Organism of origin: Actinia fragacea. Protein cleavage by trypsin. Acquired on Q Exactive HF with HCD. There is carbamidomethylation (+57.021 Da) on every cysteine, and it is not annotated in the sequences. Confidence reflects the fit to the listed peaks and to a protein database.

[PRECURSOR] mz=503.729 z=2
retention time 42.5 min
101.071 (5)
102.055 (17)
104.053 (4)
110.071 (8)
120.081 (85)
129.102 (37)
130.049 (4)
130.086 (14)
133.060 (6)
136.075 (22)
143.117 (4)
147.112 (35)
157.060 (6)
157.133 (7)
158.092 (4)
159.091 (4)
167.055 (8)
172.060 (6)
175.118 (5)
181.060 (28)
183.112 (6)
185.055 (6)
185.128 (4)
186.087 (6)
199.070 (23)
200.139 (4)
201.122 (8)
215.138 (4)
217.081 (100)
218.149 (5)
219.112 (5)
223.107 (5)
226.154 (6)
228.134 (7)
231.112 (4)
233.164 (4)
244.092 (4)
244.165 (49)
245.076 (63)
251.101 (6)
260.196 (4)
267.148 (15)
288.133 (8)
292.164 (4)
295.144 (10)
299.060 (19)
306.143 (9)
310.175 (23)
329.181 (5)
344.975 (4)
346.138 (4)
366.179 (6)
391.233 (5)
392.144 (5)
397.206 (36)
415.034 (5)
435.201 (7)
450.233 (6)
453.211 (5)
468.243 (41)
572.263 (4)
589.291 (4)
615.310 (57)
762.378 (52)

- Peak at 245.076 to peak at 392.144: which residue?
  Taking the difference yields 147.068, in agreement with phenylalanine (F), residue mass 147.068.

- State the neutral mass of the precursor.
  The calculation (m/z − 1.00728) × 2 returns 1005.443 Da.

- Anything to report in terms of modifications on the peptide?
  No modifications to list.

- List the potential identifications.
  {"DEFFASYK": 0.99}

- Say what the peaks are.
    147.112 y1
  310.175 y2
  397.206 y3
  468.243 y4
  615.310 y5
  762.378 y6
  245.076 b2
  392.144 b3
  129.102 y1-H2O
  130.086 y1-NH3
  292.164 y2-H2O
  450.233 y4-H2O
  217.081 a2
  219.112 internal FA
  223.107 internal SY-CO
  251.101 internal SY
  267.148 internal FF-CO
  288.133 internal FAS-H2O
  295.144 internal FF
  306.143 internal FAS
  366.179 internal FFA
  453.211 internal FFAS
  102.055 E immonium
  120.081 F immonium
  136.075 Y immonium

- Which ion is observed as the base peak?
  The peak at m/z 217.081 is a2: the first 2 residues (DE), charge 1+, minus CO.